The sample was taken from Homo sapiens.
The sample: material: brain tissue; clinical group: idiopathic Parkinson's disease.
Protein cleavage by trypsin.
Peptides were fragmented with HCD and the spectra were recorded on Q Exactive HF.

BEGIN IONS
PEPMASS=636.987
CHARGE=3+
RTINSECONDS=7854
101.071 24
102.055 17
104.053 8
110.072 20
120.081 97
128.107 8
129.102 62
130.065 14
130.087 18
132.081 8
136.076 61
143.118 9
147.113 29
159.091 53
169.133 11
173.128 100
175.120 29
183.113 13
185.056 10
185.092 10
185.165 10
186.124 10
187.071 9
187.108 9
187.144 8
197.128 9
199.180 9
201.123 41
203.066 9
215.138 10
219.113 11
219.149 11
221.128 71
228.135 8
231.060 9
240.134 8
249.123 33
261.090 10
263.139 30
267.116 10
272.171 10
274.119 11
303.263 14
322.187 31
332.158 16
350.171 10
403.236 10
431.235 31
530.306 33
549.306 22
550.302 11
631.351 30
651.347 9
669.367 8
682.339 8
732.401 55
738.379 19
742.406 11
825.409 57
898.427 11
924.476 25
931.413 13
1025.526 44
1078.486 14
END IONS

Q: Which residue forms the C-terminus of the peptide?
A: R (arginine).

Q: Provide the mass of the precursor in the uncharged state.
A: It comes to 1907.939 Da, via (m/z − 1.00728) × 3.

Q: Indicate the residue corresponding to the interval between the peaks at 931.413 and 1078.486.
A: That is a gap of 147.073, so it matches phenylalanine (F) (residue mass 147.068).

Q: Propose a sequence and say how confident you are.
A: DDSWLKGEFVTTVQQR (prob. 0.99)

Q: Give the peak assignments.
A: 101.071 immonium Q, 102.055 immonium E, 120.081 immonium F, 159.091 immonium W, 175.120 y1+, 203.066 a2+, 231.060 b2+, 431.235 y3+, 530.306 y4+, 631.351 y5+, 732.401 y6+, 931.413 b8+, 1078.486 b9+

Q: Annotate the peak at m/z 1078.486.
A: m/z 1078.486 is assigned as b9+, that is, the first 9 residues (DDSWLKGEF), charge 1+.